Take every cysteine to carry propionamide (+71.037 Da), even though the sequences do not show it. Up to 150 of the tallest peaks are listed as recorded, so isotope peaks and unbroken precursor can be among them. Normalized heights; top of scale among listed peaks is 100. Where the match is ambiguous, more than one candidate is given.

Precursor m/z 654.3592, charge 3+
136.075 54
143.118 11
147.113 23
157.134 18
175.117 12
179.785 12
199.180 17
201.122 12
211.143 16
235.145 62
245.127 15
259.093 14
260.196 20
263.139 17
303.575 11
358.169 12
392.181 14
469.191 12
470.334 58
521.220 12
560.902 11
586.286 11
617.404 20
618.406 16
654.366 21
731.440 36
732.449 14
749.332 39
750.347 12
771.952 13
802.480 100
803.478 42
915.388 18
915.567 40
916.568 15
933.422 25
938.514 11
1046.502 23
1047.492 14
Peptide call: YVEELDPSLLANFPLLK
Chance of being right: 99%
Theoretical neutral mass: 1960.0557 Da; Explained intensity: 76%; Cleavages seen: 12 of 16; Residues whose order the peaks leave open: Y1-V2, L5-D6, P7-S8, P14-L15
Ions assigned: {"147.113": "y1", "260.196": "y2", "470.334": "y4", "617.404": "y5", "731.440": "y6", "802.480": "y7", "915.567": "y8", "263.139": "b2", "392.181": "b3", "521.220": "b4", "749.332": "b6", "933.422": "b8", "1046.502": "b9", "245.127": "b2-H2O", "235.145": "a2", "201.122": "internal-SL", "211.143": "internal-PL", "259.093": "internal-EE", "136.075": "immonium Y", "618.406": "y5 13C", "732.449": "y6 13C", "803.478": "y7 13C", "916.568": "y8 13C"}

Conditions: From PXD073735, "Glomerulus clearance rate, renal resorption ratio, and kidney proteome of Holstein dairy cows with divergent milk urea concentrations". Sample origin: Bos taurus. Experimental condition: strain: German Holstein; material: kidney cortex and medulla; medium: total mixed ration, 15% crude protein. Enzyme used for proteolysis: trypsin. What were the spectra measured on? Q Exactive HF.